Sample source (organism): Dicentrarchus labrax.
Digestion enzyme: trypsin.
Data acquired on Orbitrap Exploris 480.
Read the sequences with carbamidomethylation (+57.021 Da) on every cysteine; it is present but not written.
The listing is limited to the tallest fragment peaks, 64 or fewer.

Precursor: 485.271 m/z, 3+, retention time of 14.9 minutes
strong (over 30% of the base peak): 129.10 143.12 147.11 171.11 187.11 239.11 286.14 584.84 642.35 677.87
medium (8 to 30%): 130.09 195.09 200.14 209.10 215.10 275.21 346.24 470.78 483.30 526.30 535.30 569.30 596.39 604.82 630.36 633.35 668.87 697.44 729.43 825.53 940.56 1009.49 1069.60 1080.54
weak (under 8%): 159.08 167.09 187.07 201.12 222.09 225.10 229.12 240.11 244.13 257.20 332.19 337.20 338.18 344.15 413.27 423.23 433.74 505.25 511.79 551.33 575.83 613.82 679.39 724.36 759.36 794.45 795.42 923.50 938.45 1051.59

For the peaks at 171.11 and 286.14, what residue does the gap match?
A difference of 115.03 is observed; it matches aspartate (D), residue mass 115.03.

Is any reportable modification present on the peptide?
No modifications to list.

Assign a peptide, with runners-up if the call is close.
- VADVEDKTIHAKK (99%)

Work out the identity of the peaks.
| m/z | ion |
|---|---|
| 129.10 | y1-18 |
| 130.09 | y1-17 |
| 143.12 | a2 |
| 147.11 | y1 |
| 171.11 | b2 |
| 187.11 | internal-DV-28 |
| 200.14 | internal-AK |
| 201.12 | internal-VE-28 |
| 209.10 | internal-HA |
| 215.10 | internal-DV |
| 229.12 | internal-VE |
| 244.13 | internal-DK |
| 257.20 | y2-18 |
| 275.21 | y2 |
| 286.14 | b3 |
| 337.20 | internal-HAK |
| 344.15 | internal-DVE |
| 346.24 | y3 |
| 413.27 | y7^2 |
| 423.23 | internal-TIHA |
| 470.78 | y8^2 |
| 483.30 | y4 |
| 526.30 | y9-18^2 |
| 535.30 | y9^2 |
| 575.83 | y10-18^2 |
| 584.84 | y10^2 |
| 596.39 | y5 |
| 633.35 | y11-18^2 |
| 642.35 | y11^2 |
| 668.87 | y12-18^2 |
| 677.87 | y12^2 |
| 697.44 | y6 |
| 825.53 | y7 |
| 940.56 | y8 |
| 1051.59 | y9-18 |
| 1069.60 | y9 |
Further peaks fit a co-eluting peptide: THVGQINAK, charge 2, m/z 484.27; its peaks: b2 239.11, y3 332.19, b3 338.18, y6 630.36, y7 729.43